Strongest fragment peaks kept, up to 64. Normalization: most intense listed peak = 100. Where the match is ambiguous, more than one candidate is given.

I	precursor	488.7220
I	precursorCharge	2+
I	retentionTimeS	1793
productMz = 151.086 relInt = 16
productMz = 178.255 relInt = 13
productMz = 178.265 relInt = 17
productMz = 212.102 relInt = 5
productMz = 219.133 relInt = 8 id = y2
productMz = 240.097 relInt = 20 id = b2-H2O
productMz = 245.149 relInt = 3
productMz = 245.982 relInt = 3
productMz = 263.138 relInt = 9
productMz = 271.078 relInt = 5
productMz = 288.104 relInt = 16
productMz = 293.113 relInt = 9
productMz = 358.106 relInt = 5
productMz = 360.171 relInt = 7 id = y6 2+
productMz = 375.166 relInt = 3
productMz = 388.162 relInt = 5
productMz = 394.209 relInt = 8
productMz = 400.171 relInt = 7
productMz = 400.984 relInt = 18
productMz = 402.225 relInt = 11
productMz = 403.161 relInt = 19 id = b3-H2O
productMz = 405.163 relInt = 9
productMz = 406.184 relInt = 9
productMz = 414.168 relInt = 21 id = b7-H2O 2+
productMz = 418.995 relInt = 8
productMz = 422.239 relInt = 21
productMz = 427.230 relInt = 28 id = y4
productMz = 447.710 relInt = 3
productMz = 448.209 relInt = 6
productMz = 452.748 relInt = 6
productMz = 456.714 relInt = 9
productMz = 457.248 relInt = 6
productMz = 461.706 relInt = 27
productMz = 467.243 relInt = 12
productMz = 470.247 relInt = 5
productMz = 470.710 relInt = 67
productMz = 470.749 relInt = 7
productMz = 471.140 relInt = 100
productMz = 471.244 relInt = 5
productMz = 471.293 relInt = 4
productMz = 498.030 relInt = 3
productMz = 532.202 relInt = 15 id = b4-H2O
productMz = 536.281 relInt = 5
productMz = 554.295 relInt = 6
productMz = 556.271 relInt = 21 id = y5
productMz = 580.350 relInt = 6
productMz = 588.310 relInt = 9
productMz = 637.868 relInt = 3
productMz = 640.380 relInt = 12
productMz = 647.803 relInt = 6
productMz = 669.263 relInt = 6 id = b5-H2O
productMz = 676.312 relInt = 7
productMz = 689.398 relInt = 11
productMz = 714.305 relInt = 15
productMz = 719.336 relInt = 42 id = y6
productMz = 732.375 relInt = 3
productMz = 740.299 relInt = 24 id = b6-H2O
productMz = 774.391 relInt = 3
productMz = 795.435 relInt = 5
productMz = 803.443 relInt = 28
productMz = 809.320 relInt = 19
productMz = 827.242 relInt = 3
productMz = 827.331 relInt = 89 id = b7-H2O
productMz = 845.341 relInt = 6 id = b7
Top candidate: EQYEHASI 99%
Chemical formula: C42H61N11O16
Calculated monoisotopic mass: 975.4298 Da
Precursor error: -0.3 ppm
Share of listed intensity explained: 34%
Bonds covered: 5 of 7
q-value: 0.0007
Protein: Caprin-1 (CAPRIN1, Q14444)
Protein positions: 205-212
Taxon: Homo sapiens

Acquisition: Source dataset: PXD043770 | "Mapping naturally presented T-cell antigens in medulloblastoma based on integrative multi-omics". Taxonomy: Homo sapiens. Enzyme field: none; sample not digested. The measurements used Orbitrap Fusion Lumos as the mass spectrometer and CID for fragmentation.